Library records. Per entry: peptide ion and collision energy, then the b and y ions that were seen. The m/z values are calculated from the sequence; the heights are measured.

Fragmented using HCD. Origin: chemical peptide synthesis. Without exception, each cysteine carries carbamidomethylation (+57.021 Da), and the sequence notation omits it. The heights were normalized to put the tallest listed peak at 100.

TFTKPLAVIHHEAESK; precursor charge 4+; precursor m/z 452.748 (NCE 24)
147.113 2 y1
234.145 14 y2
249.123 12 b2
350.517 3 y9+++
350.667 9 y6++
374.196 1 y10+++
419.196 7 y7++
434.225 3 y4
444.242 10 y12+++
475.738 9 y8++
482.602 1 b13+++
486.940 7 y13+++
520.623 33 y14+++
525.272 11 y9++
525.616 3 b14+++
560.791 20 y10++
563.267 4 y5
569.646 42 y15+++
617.333 5 y11++
665.859 100 y12++
700.326 6 y6
729.907 3 y13++
759.440 2 b7
837.385 4 y7
950.469 2 y8

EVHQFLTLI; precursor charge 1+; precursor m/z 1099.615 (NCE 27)
366.177 42 b3
494.236 88 b4
641.304 72 b5
754.388 100 b6
855.436 57 b7
871.504 27 y7
968.520 51 b8

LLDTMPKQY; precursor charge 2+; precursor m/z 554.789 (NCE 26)
182.081 83 y1
227.175 36 b2
310.140 6 y2
342.202 17 b3
438.235 4 y3
443.250 7 b4
464.252 3 b8++
535.287 65 y4
574.291 9 b5
666.328 15 y5
767.376 18 y6
799.438 4 b7
882.403 100 y7
995.487 14 y8

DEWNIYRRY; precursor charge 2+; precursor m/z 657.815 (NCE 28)
182.081 1 y1
245.077 6 b2
338.182 4 y2
385.719 1 y5++
431.156 4 b3
442.741 2 y6++
535.780 43 y7++
545.199 6 b4
567.278 12 b8++
600.301 100 y8++
977.448 3 b7

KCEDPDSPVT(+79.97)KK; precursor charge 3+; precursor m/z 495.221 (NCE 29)
147.113 12 y1
275.208 8 y2
289.133 6 b2
315.631 7 b5++
326.675 13 y5++
370.191 10 y6++
373.145 8 b6++
416.661 8 b7++
418.175 7 b3
476.231 11 y8++
533.202 100 b4
630.255 5 b5
652.343 20 y5
739.375 11 y6
745.282 74 b6
832.314 24 b7

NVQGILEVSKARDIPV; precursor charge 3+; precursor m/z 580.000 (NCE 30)
118.086 4 y1
214.119 36 b2
215.139 100 y2
328.223 7 y3
342.177 9 b3
399.199 2 b4
443.261 3 y8++
492.795 5 y9++
557.317 6 y10++
613.859 18 y11++
648.375 2 b12++
670.388 16 y6
698.912 58 y13++
705.889 3 b13++
762.941 83 y14++
798.483 7 y7
812.475 5 y15++
885.515 21 y8
984.584 12 y9
1113.626 10 y10
1226.710 7 y11

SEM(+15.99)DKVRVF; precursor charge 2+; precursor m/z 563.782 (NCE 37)
166.086 16 y1
217.082 74 b2
265.155 9 y2
324.713 14 y5++
364.117 6 b3
382.227 12 y6++
421.256 60 y3
431.708 31 b7++
455.744 47 y7++
479.144 6 b4
481.242 4 b8++
520.324 100 y4
607.239 3 b5
648.419 100 y5
706.308 3 b6
763.446 99 y6
862.409 2 b7
910.482 27 y7

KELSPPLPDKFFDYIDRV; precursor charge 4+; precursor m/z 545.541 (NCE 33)
118.086 3 y1
251.653 2 y4++
258.145 2 b2
274.187 12 y2
278.160 16 b5++
326.687 17 b6++
333.184 2 y5++
371.229 3 b3
389.214 18 y3
458.261 55 b4
472.238 16 y11+++
502.298 17 y4
555.314 99 b5
574.635 3 y14+++
601.814 19 y9++
652.366 3 b6
659.327 13 y10++
665.362 21 y5
707.854 100 y11++
757.898 4 b13++
764.396 6 y12++
765.451 7 b7
780.389 16 y6
812.922 4 y13++
927.457 23 y7
1074.526 19 y8
1202.620 2 y9
1317.647 2 y10

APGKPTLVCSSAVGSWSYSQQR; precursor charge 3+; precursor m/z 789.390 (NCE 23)
175.119 8 y1
226.119 3 b3
303.178 6 y2
354.214 4 b4
431.236 7 y3
462.752 4 b9++
477.725 8 y7++
506.268 7 b10++
518.268 30 y4
521.241 4 y8++
549.784 10 b11++
585.303 33 b12++
599.286 16 y10++
634.837 37 b13++
663.348 14 b14++
665.398 5 b7
678.321 4 y12++
681.331 32 y5
706.864 12 b15++
721.837 3 y13++
764.466 11 b8
768.363 73 y6
799.903 9 b16++
801.852 7 y14++
843.419 9 b17++
924.497 8 b9
954.443 33 y7
1011.529 4 b10
1041.475 29 y8
1096.526 5 b21++
1098.496 100 y9
1169.598 16 b12
1197.565 24 y10
1325.688 5 b14
1412.720 6 b15

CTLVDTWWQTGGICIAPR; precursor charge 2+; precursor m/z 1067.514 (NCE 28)
175.119 7 y1
262.086 25 b2
272.172 56 y2
343.209 64 y3
375.170 72 b3
456.293 11 y4
474.238 24 b4
589.265 21 b5
616.324 51 y5
690.313 15 b6
729.408 8 y6
786.429 22 y7
843.451 54 y8
876.392 17 b7
944.498 74 y9
1062.471 11 b8
1072.557 88 y10
1190.530 3 b9
1258.636 100 y11
1291.578 3 b10
1444.715 38 y12
1545.763 17 y13
1660.790 27 y14
1759.858 6 y15

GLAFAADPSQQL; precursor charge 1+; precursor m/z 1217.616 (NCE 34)
171.113 21 b2
242.150 80 b3
260.160 27 y2
388.219 16 y3
389.218 18 b4
460.255 18 b5
475.251 13 y4
531.293 10 b6
572.304 100 y5
646.320 9 b7
687.331 7 y6
958.463 8 b10

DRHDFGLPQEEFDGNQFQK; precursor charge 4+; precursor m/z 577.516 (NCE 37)
147.113 12 y1
262.614 4 b4++
272.135 4 b2
275.171 8 y2
336.148 2 b5++
364.659 27 b6++
409.194 3 b3
421.201 34 b7++
422.240 13 y3
469.728 7 b8++
524.221 15 b4
533.757 11 b9++
550.298 4 y4
598.278 8 b10++
662.799 2 b11++
664.341 3 y5
671.290 5 b5
721.363 22 y6
728.311 43 b6
836.390 18 y7
841.395 100 b7
938.448 1 b8
983.458 12 y8
1066.506 3 b9
1112.501 2 y9
1324.592 1 b11

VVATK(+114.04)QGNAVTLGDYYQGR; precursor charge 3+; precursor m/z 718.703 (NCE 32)
175.119 4 y1
199.144 39 b2
232.140 7 y2
270.181 8 b3
360.199 9 y3
492.267 3 b9++
523.262 16 y4
686.326 46 y5
741.425 2 b6
798.447 1 b7
801.353 19 y6
858.374 100 y7
892.440 1 y15++
912.490 2 b8
942.964 1 y16++
971.458 34 y8
978.482 2 y17++
983.527 8 b9
1072.506 70 y9
1082.595 2 b10
1171.574 10 y10
1242.611 5 y11
1356.654 2 y12
1413.676 7 y13
1541.734 3 y14